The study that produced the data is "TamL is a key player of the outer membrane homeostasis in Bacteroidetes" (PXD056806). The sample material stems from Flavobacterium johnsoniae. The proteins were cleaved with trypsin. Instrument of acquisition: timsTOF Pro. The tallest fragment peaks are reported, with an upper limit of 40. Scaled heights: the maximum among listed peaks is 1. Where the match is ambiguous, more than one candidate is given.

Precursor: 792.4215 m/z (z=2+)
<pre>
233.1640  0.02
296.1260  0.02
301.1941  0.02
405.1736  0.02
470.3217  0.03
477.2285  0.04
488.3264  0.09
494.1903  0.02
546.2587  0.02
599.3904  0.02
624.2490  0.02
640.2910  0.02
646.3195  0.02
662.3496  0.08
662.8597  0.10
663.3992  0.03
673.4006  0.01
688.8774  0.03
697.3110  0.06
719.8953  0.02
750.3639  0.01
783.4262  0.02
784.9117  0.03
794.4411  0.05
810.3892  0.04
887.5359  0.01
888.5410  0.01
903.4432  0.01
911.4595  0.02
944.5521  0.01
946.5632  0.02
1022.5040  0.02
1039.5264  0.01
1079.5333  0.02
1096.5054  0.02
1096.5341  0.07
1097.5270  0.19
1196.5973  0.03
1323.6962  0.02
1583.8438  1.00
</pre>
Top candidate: FIKVGQTLGYSNEK, firm, 99%
Modified residues: none; Monoisotopic mass: 1582.8355 Da; Intensity explained: 68%; Bond coverage: 7 of 13; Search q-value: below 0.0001; Species: Flavobacterium johnsoniae; Measured neutral mass: 1582.828 Da
Marked peaks: [(1583.8438, "prec+"), (488.3264, "b4+"), (662.3496, "y12++"), (1096.5341, "y10+"), (697.3110, "y6+"), (810.3892, "y7+"), (477.2285, "y4+"), (470.3217, "b4-H2O+"), (911.4595, "y8+"), (233.1640, "a2+"), (640.2910, "y5+"), (494.1903, "internal-YSNE"), (783.4262, "prec-H2O++"), (1323.6962, "y12+"), (944.5521, "b9+"), (888.5410, "b8+ isotope"), (887.5359, "b8+"), (673.4006, "b6+")]